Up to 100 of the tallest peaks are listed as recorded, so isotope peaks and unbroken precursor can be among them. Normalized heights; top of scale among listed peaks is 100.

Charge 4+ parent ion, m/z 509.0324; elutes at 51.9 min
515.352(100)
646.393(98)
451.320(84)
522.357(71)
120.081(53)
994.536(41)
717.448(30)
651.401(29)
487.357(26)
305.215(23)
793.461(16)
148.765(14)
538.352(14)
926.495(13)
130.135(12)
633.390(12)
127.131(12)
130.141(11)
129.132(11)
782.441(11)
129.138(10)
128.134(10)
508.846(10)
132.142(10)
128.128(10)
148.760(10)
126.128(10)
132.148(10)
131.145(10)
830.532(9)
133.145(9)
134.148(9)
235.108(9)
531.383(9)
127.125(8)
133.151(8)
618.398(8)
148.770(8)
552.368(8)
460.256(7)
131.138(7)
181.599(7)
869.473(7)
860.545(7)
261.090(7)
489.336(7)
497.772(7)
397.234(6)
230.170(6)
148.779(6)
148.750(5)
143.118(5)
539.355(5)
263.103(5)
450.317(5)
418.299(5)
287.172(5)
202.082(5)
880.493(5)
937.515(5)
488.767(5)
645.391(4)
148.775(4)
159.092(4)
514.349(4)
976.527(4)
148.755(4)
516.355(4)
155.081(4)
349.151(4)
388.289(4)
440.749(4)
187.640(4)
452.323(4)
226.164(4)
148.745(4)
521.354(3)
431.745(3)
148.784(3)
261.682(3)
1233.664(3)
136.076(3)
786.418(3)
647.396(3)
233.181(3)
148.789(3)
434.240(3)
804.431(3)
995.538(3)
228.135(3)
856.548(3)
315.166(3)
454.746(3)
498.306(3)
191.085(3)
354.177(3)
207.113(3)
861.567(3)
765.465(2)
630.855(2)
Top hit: [TMTpro]-PIMFSGGIGSMEAK[TMTpro]
Probability correct: 99%
Next best: none in contention
Mods: a TMTpro tag on the N-terminus and a TMTpro tag on K14 | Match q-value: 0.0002 | Source protein: Phosphoribosylformylglycinamidine synthase (Pfas, Q5SUR0) | Protein positions: 423-436 | Precursor neutral mass: 2032.100 Da
Explained peaks: 515.352 = b2, 646.393 = b3, 451.320 = y1, 522.357 = y2, 120.081 = imm. F, 994.536 = b7, 651.401 = y3, 487.357 = a2, 305.215 = tag ion, 793.461 = b4, 926.495 = y6, 130.135 = tag reporter, 633.390 = y3-H2O, 127.131 = tag reporter, 130.141 = tag reporter, 129.132 = tag reporter, 782.441 = y4, 129.138 = tag reporter, 128.134 = tag reporter, 132.142 = tag reporter, 128.128 = tag reporter, 126.128 = tag reporter, 132.148 = tag reporter, 131.145 = tag reporter, 133.145 = tag reporter, 134.148 = tag reporter, 235.108 = internal FS, 127.125 = tag reporter, 133.151 = tag reporter, 618.398 = a3, 131.138 = tag reporter, 869.473 = y5, 261.090 = internal ME, 202.082 = internal SGG, 880.493 = b5, 937.515 = b6, 976.527 = b7-H2O, 516.355 = b2 iso1, 349.151 = internal FSGG, 452.323 = y1 iso1, 226.164 = y1²⁺, 261.682 = y2²⁺, 1233.664 = b10-H2O, 647.396 = b3 iso1, 995.538 = b7 iso1, 228.135 = internal GGI, 315.166 = internal SGGI, 454.746 = y6-H2O²⁺, 207.113 = internal FS-CO, 765.465 = a4

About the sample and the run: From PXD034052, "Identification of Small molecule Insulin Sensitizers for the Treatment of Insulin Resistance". The sample analysed here came from Mus musculus. Sample details: multiplex: pooled TMTpro-16plex channels of mixed experimental conditions. For digestion, trypsin was used. How were the spectra acquired? On Orbitrap Eclipse, using HCD.